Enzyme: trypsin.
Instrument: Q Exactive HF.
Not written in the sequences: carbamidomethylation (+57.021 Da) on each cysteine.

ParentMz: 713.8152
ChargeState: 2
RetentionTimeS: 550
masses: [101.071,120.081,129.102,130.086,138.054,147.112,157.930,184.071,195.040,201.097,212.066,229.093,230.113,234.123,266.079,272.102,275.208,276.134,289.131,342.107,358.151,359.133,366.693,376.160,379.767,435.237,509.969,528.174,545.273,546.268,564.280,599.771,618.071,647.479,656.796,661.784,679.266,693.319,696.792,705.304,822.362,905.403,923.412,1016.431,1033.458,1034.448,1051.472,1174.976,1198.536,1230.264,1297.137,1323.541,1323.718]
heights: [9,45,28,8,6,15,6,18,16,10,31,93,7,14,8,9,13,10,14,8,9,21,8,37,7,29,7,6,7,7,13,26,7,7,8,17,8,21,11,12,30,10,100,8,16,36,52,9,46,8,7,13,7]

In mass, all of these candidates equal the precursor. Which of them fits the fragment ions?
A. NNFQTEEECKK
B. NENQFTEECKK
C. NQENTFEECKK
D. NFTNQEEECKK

Answer: A
Matching the b and y ions to the spectrum gives 13 for A, 6 for B, 6 for C and 7 for D.

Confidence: 0.99
Identified fragments:
147.112  y(1)
275.208  y(2)
435.237  y(3)
564.280  y(4)
693.319  y(5)
822.362  y(6)
923.412  y(7)
1051.472  y(8)
1198.536  y(9)
599.771  y(9) 2+
656.796  y(10) 2+
229.093  b(2)
376.160  b(3)
129.102  y(1)-H2O
130.086  y(1)-NH3
546.268  y(4)-H2O
905.403  y(7)-H2O
1033.458  y(8)-H2O
1034.448  y(8)-NH3
212.066  b(2)-NH3
358.151  b(3)-H2O
359.133  b(3)-NH3
201.097  a(2)
705.304  precursor-NH3 2+
230.113  internal-QT
276.134  internal-FQ
289.131  internal-CK
101.071  imm Q
120.081  imm F